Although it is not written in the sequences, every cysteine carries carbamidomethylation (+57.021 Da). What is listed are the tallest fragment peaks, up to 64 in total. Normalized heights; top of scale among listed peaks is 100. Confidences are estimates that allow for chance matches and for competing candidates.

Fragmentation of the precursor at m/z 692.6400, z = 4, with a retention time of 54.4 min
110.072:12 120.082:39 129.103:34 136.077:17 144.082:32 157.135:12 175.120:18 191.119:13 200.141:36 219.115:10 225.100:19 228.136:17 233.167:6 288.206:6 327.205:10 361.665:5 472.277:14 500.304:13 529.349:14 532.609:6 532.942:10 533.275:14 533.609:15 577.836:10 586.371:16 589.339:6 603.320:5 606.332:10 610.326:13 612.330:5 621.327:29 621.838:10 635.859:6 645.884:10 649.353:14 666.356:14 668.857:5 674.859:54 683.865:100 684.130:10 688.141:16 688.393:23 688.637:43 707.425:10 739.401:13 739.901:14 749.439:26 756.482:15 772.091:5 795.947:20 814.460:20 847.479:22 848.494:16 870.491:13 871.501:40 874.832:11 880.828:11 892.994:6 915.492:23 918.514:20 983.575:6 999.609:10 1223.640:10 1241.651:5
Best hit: NLVKNKIETHLFAFEIYFRKEK (prob. 0.90)
Mods: none | Matched intensity: 34% | Cleavages seen: 7 of 21 | Protein match: N-alpha-acetyltransferase 15, NatA auxiliary subunit (NAA15, Q9BXJ9) | Observed mass: 2766.531 Da | Residues whose order the peaks leave open: N1-L2, K4-H10, F12-E15, F18-K22
Peak labels: imm(H) (110.07) | imm(F) (120.08) | y1-H2O (129.10) | imm(Y) (136.08) | a2 (200.14) | b2 (228.14) | b3 (327.21) | int. KIET (472.28) | b10^2 (589.34) | y9-NH3^2 (621.84) | y20^4 (635.86) | b11^2 (645.88) | precursor-H2O^4 (688.14) | precursor-NH3^4 (688.39) | y5 (707.43) | y11^2 (739.40) | y11^2 isotope (739.90) | y12^2 (795.95) | y19^3 (814.46) | y20^3 (847.48) | y6 (870.49) | b15^2 (892.99) | y7 (983.58)

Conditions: The sample under study is from Homo sapiens. Enzyme: trypsin. Fragmentation = HCD.